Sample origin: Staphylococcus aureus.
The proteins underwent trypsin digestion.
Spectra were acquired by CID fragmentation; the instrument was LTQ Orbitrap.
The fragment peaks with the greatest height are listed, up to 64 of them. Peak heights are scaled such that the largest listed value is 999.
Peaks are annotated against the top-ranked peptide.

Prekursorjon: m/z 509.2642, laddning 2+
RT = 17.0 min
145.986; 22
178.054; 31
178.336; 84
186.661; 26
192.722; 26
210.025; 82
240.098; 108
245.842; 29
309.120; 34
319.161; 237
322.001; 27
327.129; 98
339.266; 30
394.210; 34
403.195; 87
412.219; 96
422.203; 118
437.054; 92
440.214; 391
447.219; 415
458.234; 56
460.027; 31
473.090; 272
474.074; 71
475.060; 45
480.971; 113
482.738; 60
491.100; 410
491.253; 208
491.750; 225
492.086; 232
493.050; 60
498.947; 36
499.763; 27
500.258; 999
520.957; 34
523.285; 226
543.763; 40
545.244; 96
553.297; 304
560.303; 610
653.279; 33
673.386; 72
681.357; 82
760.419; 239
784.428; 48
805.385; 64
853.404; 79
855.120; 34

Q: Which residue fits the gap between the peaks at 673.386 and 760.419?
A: Gap 87.033: serine (S), residue mass 87.032.

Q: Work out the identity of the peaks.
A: 319.161 [y3 +GDK], 447.219 [y4 +Q], 560.303 [y5 +L], 673.386 [y6 +L], 760.419 [y7 +S], 240.098 [b2-H2O], 327.129 [b3-H2O], 440.214 [b4-H2O], 553.297 [b5-H2O], 681.357 [b6-H2O], 853.404 [b8-H2O], 500.258 [precursor-H2O 2+]

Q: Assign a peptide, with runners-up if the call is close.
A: EQSLLQGDK [firm, 99%]

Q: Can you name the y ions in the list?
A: y3, y4, y5, y6 and y7.